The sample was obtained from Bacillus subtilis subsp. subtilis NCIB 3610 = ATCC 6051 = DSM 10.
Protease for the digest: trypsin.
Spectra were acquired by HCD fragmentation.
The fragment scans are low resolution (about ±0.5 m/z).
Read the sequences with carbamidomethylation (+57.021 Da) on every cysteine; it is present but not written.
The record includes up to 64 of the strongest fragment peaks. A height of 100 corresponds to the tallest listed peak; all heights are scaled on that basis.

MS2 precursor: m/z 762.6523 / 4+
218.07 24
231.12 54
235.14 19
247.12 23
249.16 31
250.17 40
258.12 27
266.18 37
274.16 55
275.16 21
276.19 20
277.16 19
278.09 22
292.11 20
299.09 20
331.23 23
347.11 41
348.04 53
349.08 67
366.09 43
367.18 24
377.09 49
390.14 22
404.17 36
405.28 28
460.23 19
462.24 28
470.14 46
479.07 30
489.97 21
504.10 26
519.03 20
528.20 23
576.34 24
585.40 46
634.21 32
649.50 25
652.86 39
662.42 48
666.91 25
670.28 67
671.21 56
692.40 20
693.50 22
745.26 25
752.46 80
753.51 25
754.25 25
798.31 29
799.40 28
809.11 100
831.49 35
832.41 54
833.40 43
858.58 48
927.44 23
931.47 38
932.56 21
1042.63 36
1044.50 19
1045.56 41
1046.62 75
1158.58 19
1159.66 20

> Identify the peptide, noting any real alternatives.
KHPNSFSWANYVLYQGIDEKPLIAEK, probability 90%

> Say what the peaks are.
258.12,y(2)-H2O
266.18,b(2)
347.11,y(3)
460.23,y(4)
528.20,b(9)++
585.40,b(10)++
666.91,b(11)++
670.28,y(6)
752.46,y(13)++
798.31,b(7) or y(7)
809.11,y(14)++
858.58,y(15)++
927.44,y(8)
1042.63,y(9)

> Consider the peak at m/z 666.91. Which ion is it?
The identity of the m/z 666.91 peak is b(11)++: the first 11 residues (KHPNSFSWANY), charge 2+.

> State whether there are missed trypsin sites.
1, C-terminal to K1.